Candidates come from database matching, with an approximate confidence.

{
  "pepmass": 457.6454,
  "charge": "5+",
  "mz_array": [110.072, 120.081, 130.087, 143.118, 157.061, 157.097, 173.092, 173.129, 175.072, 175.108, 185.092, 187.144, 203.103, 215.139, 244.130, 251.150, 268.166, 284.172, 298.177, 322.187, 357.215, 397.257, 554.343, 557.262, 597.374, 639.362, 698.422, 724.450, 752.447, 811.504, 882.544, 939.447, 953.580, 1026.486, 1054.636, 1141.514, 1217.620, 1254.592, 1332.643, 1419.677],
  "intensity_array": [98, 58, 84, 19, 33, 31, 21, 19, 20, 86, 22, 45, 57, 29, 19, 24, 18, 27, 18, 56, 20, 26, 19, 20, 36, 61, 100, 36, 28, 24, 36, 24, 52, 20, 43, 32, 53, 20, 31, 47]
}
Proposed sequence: ALHLFGLLSDGGVHSHINHLF (prob. 90%)
Modified residues: none
Formula: C106H158N30O27
Monoisotopic mass: 2283.1913 Da
Explained intensity: 31%
Cleavages seen: 6 of 20
Protein match: 2,3-bisphosphoglycerate-independent phosphoglycerate mutase (gpmI, P39773)
Precursor neutral mass: 2283.191 Da
Specificity: one end was not made by the enzyme
Order not shown by the fragments: A1-H3, L4-G6, G11-F21
Assignments: {"imm H": 110.072, "b6": 639.362, "imm F": 120.081, "b3": 322.187, "y11": 1217.620, "y13": 1419.677, "a7": 724.450, "y12": 1332.643, "b7": 752.447}

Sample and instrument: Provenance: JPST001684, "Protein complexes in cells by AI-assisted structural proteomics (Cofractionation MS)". Derived from Bacillus subtilis subsp. subtilis str. 168. Sample details: strain: 168. Digestion enzyme: trypsin. MS/MS acquired on Q Exactive.